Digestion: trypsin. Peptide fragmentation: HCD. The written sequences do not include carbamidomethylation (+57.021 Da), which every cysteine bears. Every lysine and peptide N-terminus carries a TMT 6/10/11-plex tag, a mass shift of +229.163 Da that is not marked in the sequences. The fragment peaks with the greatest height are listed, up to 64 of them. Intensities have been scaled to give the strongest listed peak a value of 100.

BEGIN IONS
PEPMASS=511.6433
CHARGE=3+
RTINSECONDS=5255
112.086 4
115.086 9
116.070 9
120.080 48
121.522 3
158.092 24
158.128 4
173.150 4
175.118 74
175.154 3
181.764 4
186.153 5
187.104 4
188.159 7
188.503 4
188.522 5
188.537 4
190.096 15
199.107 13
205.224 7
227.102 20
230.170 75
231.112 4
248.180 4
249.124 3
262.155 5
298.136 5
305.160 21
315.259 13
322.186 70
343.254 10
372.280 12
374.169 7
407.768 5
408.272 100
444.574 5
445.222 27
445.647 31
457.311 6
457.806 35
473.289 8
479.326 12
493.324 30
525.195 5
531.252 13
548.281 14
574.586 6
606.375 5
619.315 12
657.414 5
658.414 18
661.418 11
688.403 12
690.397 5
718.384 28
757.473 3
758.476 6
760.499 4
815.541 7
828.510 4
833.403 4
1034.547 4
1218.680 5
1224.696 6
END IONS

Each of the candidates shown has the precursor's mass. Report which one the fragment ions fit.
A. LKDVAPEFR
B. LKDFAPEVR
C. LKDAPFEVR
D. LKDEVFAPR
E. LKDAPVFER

A (LKDVAPEFR).

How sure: 99%
Assignments:
- 112.086: imm R-17
- 120.080: imm F
- 158.092: y_1-17
- 175.118: y_1
- 199.107: internal PE-28
- 227.102: internal PE
- 230.170: whole tag
- 298.136: internal APE
- 305.160: y_2-17
- 315.259: a_1
- 322.186: y_2
- 343.254: b_1
- 374.169: internal PEF
- 408.272: b_3(2+)
- 457.806: b_4(2+)
- 473.289: internal KD
- 493.324: b_5(2+)
- 531.252: y_4-17
- 548.281: y_4
- 606.375: b_7(2+)
- 619.315: y_5
- 718.384: y_6
- 815.541: b_3
- 833.403: y_7